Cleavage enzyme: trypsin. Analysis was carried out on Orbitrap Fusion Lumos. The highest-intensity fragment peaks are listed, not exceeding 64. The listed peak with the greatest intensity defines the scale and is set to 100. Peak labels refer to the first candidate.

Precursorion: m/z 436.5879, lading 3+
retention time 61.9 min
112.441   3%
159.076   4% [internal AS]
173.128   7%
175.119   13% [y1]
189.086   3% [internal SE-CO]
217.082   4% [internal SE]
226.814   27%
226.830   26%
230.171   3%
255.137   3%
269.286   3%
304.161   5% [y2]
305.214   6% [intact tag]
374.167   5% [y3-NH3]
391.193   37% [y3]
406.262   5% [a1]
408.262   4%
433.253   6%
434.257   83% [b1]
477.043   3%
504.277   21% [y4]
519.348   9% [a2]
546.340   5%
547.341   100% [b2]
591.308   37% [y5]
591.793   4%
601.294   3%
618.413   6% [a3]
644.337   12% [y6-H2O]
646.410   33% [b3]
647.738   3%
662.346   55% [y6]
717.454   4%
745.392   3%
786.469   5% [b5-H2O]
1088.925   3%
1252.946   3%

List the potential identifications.
(tmtpro)-ELVASLSER, 0.99

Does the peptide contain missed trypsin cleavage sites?
Missed sites: 0.